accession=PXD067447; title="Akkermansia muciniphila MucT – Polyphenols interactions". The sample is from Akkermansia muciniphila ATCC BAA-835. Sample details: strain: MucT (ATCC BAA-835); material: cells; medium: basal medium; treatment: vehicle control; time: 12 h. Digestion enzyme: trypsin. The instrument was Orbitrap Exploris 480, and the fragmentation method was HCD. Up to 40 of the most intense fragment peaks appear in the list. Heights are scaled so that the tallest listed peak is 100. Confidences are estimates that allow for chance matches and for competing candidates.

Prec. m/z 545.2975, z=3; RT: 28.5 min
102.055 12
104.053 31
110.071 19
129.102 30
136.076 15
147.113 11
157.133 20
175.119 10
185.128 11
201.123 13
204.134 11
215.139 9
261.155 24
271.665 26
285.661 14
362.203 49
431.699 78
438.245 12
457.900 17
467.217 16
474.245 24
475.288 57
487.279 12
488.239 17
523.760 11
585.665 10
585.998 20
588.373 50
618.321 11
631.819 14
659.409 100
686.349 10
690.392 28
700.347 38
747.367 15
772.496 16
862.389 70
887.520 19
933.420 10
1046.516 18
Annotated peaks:
ion	m/z
E immonium	102.055
M immonium	104.053
y1-H2O	129.102
y1	147.113
internal IA-CO	157.133
internal IA	185.128
y2	204.134
internal LT	215.139
y3	261.155
y4	362.203
b7²⁺	431.699
y5	475.288
b4	487.279
b8²⁺	488.239
b9²⁺	523.760
y6	588.373
b5	618.321
y7	659.409
b6	747.367
y8	772.496
b7	862.389
y9	887.520
b9	1046.516
Rank 1: RKAMMEDIAILTGGK
Confidence in the match: 0.99
Also possible: none found
Modified residues: none | Elemental formula: C69H124N20O21S2 | Mass error: +0.9 ppm | Share of listed intensity explained: 70% | Order not fixed by the main ion series: R1-M4